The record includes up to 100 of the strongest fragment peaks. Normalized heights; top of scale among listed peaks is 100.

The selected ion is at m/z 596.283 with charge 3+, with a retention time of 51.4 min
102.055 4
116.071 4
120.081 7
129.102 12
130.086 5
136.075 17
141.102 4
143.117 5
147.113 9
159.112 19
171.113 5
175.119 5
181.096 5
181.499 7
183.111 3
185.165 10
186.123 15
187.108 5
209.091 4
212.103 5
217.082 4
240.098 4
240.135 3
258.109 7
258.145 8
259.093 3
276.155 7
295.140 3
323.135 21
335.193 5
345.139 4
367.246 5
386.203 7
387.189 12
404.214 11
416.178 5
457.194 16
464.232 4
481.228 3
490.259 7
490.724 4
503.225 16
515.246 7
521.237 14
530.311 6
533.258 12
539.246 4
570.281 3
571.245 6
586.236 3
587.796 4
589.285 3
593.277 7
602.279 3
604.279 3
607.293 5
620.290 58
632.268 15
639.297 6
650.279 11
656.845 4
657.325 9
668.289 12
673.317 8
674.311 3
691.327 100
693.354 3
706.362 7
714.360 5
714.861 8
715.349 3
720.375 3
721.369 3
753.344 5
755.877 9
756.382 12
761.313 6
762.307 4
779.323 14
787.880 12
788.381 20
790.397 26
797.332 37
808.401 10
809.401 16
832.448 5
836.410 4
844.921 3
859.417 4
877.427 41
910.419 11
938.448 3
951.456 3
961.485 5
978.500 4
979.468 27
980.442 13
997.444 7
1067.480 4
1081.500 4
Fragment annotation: 147.11 = y1; 276.16 = y2; 404.21 = y3; 533.26 = y4; 620.29 = y5; 691.33 = y6; 790.40 = y7; 877.43 = y8; 539.25 = b5; 668.29 = b6; 797.33 = b7; 910.42 = b8; 997.44 = b9; 129.10 = y1-H2O; 130.09 = y1-NH3; 258.15 = y2-H2O; 386.20 = y3-H2O; 387.19 = y3-NH3; 515.25 = y4-H2O; 602.28 = y5-H2O; 673.32 = y6-H2O; 859.42 = y8-H2O; 209.09 = b2-H2O; 323.14 = b3-H2O; 521.24 = b5-H2O; 650.28 = b6-H2O; 779.32 = b7-H2O; 102.06 = a1; 143.12 = internal VA-CO; 159.11 = internal SV-CO; 171.11 = internal VA; 187.11 = internal SV; 212.10 = internal PN; 217.08 = internal SE; 240.10 = internal EQ-H2O; 258.11 = internal EQ; 259.09 = internal EE; 345.14 = internal SEQ; 416.18 = internal ASEQ; 457.19 = internal PTEE; 570.28 = internal PTEEI
Ranked matches:
* EPNPTEEISVASEQEK | 0.99
Molecular formula: C74H119N19O32
Intensity explained: 58%
Bonds covered: 11 of 15

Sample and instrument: organism=Lathyrus oleraceus. The sample: material: chloroplast membrane fraction; extract: sucrose gradient membrane fraction, in-gel tryptic digest. Protease for the digest: trypsin. Run on Orbitrap Eclipse.